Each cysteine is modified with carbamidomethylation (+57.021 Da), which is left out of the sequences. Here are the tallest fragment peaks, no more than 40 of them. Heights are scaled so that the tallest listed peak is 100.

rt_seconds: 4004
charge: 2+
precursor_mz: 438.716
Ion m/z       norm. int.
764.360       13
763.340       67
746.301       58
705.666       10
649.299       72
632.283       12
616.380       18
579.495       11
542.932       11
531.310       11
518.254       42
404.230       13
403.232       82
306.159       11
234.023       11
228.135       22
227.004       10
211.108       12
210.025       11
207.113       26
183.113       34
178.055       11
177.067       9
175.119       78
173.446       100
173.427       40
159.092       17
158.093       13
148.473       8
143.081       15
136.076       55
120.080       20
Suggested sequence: LNMDLDR
Confidence in the match: 99%
Modifications: none
Calculated monoisotopic mass: 875.4171 Da
Explained intensity: 43%
Bond coverage: 5 of 6
Source protein: Wings apart-like protein homolog (Wapl, Q65Z40)
Organism: Mus musculus
Annotated peaks:
- y1-NH3, 158.093
- y1, 175.119
- b2-NH3, 211.108
- b2, 228.135
- y3, 403.232
- y4, 518.254
- y5-NH3, 632.283
- y5, 649.299
- y6, 763.340

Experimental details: The sample under study is from Mus musculus. Sample details: material: testis lysate; treatment: SLX/SLXL1 antibody immunoprecipitation. Proteins were cut into peptides with trypsin. The technique used to fragment the peptides was HCD.